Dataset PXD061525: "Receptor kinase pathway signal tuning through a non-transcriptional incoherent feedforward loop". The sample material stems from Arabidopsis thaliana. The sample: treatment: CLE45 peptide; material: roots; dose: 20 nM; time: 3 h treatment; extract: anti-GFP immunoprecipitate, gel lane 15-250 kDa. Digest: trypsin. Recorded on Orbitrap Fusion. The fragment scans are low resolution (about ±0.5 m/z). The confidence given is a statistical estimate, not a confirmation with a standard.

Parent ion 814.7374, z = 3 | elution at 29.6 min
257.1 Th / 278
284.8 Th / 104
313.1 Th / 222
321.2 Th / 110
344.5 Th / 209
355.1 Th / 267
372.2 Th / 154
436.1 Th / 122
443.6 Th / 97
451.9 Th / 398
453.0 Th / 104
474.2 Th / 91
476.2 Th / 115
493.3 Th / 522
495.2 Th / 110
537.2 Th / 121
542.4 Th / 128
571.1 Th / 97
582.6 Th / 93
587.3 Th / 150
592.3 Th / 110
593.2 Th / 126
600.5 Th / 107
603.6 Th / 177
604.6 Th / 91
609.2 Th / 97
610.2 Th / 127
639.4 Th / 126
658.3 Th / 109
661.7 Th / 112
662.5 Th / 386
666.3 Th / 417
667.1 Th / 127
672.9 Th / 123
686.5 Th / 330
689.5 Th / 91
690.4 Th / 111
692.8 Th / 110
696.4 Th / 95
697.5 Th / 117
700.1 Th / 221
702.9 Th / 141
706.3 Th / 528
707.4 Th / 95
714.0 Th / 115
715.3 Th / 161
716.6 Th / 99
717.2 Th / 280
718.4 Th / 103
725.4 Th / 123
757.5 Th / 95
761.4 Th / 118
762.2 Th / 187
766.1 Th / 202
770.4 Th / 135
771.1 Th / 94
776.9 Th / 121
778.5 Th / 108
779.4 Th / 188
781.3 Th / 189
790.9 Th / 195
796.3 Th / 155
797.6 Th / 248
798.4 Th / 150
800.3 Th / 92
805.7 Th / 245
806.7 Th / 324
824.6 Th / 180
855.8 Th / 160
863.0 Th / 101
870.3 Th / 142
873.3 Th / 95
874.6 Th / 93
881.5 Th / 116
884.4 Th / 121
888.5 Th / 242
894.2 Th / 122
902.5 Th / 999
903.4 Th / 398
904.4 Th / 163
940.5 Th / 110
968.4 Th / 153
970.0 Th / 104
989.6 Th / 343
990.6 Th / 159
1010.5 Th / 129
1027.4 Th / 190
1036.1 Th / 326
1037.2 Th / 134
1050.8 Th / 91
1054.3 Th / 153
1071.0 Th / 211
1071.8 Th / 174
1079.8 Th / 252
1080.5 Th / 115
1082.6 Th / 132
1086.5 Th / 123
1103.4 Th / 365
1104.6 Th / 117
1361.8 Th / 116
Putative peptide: GGGISPAKPTNTGGGSNSPVNVGSSSR - fairly confident
Formula: C98H164N34O39 | Mass error: +0.4 ppm | Intensity explained: 28% | Bonds covered: 9 of 26 | Observed mass: 2441.190 Da
Fragment matches:
902.5	y9
706.3	y7
493.3	y5
451.9	y9 2+
903.4	y9 iso1
1103.4	y11
989.6	y10
1036.1	y22 2+
1079.8	y23 2+
990.6	y10 iso1
372.2	b5
436.1	y4
1104.6	y11 iso1
592.3	y6
707.4	y7 iso1
771.1	b18 2+